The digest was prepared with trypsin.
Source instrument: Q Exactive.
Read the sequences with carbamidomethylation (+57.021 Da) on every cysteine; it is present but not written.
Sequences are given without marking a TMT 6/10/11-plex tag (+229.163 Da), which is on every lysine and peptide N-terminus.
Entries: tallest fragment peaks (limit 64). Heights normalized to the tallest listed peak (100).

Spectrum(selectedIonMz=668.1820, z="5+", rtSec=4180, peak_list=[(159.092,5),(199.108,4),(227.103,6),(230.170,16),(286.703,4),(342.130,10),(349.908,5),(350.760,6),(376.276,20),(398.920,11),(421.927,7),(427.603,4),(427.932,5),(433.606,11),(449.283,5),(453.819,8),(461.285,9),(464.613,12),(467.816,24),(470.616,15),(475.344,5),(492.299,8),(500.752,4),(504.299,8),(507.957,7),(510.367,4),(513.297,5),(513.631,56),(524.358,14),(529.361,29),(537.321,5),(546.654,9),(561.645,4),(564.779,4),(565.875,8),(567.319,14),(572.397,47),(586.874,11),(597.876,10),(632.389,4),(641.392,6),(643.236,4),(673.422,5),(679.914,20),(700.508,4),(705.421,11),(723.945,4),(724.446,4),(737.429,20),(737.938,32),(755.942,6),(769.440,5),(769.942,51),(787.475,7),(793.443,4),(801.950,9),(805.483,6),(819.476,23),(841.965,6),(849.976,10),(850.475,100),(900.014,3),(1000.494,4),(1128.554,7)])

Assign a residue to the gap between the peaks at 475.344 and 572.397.
The match is proline (P): gap 97.053, residue mass 97.053.

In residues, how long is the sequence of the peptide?
It has 20 residues.

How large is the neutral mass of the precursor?
3335.874 Da; that is (m/z − 1.00728) times 5.

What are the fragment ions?
376.276 y1
475.344 y2
572.397 y3
286.703 y3^2+
529.361 y5^2+
586.874 y6^2+
679.914 y7^2+
737.429 y8^2+
801.950 y9^2+
850.475 y10^2+
567.319 y10^3+
900.014 y11^2+
700.508 b2
350.760 b2^2+
467.816 b4^2+
524.358 b5^2+
349.908 b5^3+
597.876 b6^2+
398.920 b6^3+
641.392 b7^2+
427.932 b7^3+
705.421 b8^2+
470.616 b8^3+
769.942 b9^2+
513.631 b9^3+
819.476 b10^2+
546.654 b10^3+
793.443 y9-NH3^2+
841.965 y10-NH3^2+
632.389 b7-H2O^2+
199.108 internal-PE-CO
227.103 internal-PE
342.130 internal-PED
643.236 internal-PEDWD
1000.494 internal-PEDWDK
159.092 Imm-W
230.170 whole tag

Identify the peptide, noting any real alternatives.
{"IKPHLM[Oxidation]SQEVPEDWDKQPVK": "near certain, 99%"}